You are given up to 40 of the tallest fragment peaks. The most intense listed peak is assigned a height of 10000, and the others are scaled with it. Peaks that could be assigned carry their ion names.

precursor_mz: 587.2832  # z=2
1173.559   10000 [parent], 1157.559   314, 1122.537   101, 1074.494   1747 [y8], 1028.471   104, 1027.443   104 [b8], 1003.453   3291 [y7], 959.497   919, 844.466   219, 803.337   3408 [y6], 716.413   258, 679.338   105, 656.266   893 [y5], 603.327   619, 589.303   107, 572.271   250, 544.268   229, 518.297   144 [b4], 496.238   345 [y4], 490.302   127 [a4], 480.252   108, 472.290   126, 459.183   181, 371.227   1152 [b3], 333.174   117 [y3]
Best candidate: VAK[+72.0211]FC[+57.0215]YADK
P(correct): 0.90
Not ruled out: n/a
PTMs: lactylation on K3 and carbamidomethylation on C5 | Calculated monoisotopic mass: 1172.5536 Da | Precursor mass error: -1.5 ppm | Cleavages seen: 7 of 8 | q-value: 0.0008 | Protein: Delta-1-pyrroline-5-carboxylate dehydrogenase, mitochondrial (Aldh4a1, Q8CHT0) | Species: Mus musculus | Observed mass: 1172.552 Da | Order not fixed by the main ion series: A7-D8

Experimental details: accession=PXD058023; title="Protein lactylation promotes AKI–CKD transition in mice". Source species: Mus musculus. Experimental condition: material: kidney. The digest was prepared with trypsin. Source instrument: timsTOF Pro. Charge deconvolution was applied to those fragments whose charge was readable.